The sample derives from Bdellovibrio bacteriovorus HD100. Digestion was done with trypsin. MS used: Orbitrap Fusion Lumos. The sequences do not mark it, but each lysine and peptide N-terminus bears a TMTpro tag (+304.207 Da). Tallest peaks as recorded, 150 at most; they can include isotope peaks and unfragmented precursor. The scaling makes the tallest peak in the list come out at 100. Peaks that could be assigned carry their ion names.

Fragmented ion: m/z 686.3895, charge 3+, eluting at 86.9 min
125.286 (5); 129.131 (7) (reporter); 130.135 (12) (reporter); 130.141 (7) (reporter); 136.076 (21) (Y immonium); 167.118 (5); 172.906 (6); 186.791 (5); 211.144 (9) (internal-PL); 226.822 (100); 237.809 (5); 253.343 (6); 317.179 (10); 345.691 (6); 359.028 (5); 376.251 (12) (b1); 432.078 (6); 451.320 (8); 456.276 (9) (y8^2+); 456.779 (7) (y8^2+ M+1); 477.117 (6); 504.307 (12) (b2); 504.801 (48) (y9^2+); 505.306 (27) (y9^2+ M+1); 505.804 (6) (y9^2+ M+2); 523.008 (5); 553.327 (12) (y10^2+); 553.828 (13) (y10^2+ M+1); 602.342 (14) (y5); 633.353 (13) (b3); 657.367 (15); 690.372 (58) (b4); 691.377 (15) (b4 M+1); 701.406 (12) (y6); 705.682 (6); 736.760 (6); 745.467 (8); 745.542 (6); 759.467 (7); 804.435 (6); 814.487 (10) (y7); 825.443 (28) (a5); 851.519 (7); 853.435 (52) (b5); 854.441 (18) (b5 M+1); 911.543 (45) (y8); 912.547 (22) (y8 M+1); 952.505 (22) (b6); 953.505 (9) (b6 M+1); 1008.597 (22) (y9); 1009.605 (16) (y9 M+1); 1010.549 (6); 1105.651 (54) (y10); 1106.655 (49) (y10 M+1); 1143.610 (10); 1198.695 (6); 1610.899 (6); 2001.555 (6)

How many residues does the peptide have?
Number of residues: 16.

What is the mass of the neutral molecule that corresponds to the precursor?
Neutral mass = 3 × (m/z − 1.00728) = 2056.147 Da.

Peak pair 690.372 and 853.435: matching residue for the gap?
They sit 163.063 apart, and that matches tyrosine (Y) (residue mass 163.063).

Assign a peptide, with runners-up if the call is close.
1) AQEGYVPPPLVGIWAR (prob. 99%)